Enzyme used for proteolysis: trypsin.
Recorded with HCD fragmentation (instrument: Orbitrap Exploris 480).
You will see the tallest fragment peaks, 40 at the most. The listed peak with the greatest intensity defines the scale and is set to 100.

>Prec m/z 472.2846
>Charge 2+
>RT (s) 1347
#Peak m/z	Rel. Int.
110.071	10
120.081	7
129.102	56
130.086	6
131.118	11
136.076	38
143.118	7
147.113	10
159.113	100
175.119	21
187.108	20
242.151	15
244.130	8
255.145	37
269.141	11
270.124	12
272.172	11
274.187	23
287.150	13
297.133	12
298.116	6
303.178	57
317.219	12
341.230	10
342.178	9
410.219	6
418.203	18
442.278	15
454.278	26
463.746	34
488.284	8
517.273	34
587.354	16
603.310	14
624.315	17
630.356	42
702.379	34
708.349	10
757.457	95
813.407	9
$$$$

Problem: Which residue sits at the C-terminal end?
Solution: K = lysine.

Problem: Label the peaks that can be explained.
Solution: y1 = 147.113 | y3 = 317.219 | y6 = 587.354 | y8 = 757.457 | b2 = 187.108 | b3 = 244.130 | y1-H2O = 129.102 | y1-NH3 = 130.086 | a2 = 159.113 | int. GLNG = 342.178

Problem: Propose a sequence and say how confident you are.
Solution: SVGLNGVGIK
Match probability: 99%

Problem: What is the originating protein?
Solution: DNA topoisomerase (ATP-hydrolyzing) (Amuc_1194, B2URD4), residues 106 to 115.

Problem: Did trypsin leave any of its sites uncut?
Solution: No missed sites.

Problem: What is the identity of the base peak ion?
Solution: m/z 159.113 is due to a2, that is, the first 2 residues (SV), charge 1+, minus CO.

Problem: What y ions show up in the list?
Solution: y1, y3, y6 and y8.